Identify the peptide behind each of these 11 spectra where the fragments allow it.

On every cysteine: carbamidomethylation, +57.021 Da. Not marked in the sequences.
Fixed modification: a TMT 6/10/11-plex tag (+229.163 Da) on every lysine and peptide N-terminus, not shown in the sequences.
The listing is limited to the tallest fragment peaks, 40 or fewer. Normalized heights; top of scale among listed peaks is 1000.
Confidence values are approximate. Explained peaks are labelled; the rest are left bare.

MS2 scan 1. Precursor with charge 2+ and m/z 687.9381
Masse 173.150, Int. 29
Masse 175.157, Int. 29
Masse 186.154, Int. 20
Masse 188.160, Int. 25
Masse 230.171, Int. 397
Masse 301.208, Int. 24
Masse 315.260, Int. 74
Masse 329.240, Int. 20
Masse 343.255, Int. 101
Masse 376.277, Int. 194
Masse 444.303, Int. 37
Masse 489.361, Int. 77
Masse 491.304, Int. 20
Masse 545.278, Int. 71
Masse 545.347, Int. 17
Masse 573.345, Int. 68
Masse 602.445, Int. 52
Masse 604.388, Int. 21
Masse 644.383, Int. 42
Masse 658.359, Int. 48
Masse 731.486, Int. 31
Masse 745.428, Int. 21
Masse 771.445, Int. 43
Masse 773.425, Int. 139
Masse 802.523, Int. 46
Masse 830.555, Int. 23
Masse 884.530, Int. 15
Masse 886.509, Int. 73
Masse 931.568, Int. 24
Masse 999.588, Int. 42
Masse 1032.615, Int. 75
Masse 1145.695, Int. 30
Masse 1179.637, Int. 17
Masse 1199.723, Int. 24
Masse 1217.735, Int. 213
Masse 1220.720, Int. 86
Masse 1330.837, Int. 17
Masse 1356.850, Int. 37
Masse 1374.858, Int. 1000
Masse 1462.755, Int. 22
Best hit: unknown

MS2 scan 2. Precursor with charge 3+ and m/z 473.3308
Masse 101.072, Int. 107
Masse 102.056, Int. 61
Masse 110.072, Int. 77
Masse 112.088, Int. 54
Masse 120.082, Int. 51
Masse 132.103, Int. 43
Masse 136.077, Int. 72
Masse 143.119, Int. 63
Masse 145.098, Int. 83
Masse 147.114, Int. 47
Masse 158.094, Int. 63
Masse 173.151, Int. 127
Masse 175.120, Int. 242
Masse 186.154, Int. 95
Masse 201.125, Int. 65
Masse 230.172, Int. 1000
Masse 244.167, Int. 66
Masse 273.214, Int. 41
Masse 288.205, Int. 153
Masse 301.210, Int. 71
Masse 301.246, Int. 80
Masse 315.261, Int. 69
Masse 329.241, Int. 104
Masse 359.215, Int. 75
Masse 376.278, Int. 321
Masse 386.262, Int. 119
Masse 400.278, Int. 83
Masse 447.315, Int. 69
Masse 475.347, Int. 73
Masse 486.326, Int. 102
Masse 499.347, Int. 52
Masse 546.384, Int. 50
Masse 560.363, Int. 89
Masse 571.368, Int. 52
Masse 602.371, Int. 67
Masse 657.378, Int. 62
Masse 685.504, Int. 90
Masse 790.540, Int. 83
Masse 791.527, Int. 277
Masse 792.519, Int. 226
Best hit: no reliable match

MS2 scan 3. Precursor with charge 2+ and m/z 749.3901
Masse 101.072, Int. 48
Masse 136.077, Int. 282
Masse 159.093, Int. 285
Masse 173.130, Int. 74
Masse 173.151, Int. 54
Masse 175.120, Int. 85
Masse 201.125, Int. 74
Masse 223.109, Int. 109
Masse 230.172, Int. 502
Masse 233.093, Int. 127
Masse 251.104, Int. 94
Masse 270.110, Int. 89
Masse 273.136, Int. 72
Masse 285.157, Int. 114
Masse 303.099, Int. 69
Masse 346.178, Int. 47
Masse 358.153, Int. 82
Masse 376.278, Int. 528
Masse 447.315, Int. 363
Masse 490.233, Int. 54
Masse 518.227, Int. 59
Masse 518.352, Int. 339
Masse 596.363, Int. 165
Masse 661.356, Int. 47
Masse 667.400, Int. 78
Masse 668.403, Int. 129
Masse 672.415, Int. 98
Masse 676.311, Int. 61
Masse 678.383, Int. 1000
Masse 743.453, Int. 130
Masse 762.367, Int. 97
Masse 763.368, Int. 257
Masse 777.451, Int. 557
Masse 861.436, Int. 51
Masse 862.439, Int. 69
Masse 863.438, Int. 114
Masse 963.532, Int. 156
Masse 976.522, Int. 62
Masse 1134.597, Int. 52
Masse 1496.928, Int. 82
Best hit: none found

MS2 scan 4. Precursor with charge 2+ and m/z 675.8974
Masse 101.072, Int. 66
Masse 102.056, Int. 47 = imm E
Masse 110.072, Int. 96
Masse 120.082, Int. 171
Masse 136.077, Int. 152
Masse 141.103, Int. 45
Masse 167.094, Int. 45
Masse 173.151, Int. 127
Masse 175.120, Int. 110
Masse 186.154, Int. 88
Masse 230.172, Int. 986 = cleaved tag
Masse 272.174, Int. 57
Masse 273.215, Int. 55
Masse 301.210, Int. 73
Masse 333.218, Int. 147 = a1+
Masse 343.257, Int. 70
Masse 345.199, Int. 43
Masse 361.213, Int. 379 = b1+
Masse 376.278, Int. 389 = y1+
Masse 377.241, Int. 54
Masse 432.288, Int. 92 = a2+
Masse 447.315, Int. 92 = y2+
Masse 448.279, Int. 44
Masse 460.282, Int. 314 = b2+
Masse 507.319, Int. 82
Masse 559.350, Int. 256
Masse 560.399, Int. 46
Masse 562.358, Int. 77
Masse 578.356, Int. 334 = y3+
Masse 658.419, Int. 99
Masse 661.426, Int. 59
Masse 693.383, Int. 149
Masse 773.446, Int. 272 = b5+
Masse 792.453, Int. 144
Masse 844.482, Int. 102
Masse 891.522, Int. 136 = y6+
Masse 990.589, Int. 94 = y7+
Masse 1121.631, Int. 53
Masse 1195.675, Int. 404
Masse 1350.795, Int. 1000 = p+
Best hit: MVAEIMAK 80%

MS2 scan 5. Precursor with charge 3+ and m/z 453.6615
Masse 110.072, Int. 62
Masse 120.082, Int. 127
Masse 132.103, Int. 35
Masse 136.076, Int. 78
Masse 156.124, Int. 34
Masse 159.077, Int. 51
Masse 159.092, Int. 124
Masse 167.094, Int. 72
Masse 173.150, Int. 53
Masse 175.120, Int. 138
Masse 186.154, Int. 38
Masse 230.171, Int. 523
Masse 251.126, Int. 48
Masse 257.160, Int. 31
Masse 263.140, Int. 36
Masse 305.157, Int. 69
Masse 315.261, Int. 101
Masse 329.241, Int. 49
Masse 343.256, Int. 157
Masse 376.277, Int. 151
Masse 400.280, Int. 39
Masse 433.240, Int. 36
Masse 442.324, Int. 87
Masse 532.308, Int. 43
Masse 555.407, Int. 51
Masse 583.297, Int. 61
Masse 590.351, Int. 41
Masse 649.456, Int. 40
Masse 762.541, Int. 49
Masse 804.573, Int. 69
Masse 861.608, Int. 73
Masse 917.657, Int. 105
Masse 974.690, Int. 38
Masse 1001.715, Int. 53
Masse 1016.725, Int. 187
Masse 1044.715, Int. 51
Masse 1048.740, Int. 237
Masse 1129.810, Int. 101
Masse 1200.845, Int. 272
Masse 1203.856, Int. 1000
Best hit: no reliable match

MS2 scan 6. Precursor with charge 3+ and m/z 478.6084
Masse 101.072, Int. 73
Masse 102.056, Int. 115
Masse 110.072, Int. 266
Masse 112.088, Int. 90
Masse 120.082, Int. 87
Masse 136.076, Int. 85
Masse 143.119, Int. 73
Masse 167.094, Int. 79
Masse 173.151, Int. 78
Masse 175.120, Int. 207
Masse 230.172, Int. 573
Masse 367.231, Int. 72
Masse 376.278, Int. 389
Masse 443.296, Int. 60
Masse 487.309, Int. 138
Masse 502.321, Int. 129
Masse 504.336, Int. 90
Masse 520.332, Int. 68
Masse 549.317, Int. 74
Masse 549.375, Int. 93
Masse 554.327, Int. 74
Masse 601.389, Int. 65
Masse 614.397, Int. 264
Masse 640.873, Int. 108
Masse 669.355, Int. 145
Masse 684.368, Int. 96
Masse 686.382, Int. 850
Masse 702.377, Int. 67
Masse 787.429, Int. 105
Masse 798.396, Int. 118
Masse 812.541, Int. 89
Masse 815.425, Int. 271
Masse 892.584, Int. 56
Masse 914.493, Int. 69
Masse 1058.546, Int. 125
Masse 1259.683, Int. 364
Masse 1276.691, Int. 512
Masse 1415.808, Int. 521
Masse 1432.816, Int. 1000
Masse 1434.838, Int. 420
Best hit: no peptide assigned

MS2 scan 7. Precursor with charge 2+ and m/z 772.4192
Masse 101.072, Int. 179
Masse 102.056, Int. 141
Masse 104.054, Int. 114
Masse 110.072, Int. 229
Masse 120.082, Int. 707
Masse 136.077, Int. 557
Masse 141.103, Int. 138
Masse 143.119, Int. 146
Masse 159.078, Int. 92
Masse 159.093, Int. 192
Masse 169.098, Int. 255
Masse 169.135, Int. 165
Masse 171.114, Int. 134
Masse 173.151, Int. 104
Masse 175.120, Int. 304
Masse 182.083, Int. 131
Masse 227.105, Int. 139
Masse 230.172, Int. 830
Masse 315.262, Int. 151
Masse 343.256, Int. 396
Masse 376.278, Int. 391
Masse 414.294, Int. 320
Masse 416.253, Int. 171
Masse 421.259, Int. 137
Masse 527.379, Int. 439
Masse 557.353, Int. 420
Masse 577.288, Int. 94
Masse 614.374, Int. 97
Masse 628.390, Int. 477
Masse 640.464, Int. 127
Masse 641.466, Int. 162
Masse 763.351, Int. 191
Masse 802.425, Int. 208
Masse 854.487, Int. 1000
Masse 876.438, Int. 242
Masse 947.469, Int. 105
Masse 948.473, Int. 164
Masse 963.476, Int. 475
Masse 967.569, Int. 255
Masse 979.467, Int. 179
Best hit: unidentified

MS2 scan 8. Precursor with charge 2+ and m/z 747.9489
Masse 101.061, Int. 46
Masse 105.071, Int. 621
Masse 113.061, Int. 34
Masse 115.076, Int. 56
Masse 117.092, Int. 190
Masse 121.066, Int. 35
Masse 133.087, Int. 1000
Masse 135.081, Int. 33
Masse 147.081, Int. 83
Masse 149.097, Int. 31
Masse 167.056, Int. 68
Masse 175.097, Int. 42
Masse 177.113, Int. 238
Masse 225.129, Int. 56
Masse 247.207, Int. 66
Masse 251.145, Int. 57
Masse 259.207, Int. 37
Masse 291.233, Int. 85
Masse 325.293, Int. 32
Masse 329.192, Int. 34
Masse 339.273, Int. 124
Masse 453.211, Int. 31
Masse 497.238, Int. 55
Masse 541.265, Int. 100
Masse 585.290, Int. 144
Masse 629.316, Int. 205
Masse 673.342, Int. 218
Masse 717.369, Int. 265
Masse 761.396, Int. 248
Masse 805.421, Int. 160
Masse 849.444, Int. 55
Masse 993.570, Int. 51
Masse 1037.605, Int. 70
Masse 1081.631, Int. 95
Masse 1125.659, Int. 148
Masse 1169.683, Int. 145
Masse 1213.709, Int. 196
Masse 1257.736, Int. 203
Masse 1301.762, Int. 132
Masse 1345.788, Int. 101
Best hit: unassigned

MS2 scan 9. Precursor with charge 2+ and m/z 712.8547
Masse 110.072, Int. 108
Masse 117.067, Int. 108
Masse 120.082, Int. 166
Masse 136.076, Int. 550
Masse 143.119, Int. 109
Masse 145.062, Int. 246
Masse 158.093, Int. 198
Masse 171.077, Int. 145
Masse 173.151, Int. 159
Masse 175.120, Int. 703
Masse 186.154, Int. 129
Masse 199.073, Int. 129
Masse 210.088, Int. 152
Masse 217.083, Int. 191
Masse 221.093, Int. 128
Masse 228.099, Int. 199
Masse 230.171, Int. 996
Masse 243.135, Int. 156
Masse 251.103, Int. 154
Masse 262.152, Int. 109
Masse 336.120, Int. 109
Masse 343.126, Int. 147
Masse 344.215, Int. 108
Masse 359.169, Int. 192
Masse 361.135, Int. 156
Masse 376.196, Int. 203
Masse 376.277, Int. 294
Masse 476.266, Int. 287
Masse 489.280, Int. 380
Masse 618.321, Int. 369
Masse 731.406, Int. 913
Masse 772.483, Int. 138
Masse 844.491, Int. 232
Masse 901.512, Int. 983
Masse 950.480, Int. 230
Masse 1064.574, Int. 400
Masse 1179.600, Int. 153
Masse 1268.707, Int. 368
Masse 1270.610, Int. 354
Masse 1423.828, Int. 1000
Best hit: unassigned

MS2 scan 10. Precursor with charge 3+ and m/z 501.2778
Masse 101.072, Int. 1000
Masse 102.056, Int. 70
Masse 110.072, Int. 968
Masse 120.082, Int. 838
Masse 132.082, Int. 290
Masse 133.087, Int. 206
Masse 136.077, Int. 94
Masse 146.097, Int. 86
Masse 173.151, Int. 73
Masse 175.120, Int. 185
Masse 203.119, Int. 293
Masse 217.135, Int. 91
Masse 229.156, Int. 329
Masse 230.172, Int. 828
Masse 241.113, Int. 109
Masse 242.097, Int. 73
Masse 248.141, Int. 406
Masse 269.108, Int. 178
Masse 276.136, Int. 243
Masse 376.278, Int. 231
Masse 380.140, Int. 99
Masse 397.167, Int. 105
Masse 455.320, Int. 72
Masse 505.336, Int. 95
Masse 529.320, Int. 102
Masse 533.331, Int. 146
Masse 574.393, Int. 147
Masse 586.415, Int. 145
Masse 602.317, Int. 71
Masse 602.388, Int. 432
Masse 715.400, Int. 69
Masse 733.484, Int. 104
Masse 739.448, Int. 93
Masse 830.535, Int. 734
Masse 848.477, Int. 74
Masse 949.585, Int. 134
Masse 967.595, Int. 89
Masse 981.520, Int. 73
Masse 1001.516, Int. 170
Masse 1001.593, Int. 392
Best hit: none found

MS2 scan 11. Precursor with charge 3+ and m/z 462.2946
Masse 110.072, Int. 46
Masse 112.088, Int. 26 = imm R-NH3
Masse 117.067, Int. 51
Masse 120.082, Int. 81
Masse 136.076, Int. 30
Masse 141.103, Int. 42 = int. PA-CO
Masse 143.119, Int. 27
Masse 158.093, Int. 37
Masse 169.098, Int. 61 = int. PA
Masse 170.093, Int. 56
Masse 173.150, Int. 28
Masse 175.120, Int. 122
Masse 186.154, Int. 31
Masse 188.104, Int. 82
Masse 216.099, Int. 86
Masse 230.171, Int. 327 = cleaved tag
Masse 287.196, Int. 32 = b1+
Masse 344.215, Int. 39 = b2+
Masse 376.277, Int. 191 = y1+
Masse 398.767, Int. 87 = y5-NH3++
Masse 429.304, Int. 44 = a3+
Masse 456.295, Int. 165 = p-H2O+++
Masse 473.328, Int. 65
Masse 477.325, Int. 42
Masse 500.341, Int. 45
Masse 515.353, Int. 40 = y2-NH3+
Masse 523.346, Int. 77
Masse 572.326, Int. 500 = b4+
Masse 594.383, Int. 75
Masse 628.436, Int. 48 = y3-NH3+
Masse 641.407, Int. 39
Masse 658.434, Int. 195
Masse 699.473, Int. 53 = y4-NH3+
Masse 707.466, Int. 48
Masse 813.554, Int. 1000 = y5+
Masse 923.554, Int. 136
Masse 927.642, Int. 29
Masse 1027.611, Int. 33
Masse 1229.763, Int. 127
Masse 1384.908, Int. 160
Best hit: GGLDPALRK 65%

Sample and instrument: Organism: Cupriavidus necator H16. The study examines how Cupriavidus necator H16 responds to nitrogen limitation, which induces PHA bioplastic production. Cells were grown 48 h in minimal gluconate medium with full or limited ammonium. They were compared by expression proteomics and by TMT-labelled thermal proteome profiling of intact cells across a heat gradient. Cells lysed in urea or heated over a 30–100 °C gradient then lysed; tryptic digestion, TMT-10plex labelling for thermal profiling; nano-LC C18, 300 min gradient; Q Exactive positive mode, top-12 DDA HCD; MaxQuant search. Protease used: trypsin. Spectra were acquired on Q Exactive. Fragment peaks have been charge-reduced to 1+ wherever their charge could be determined.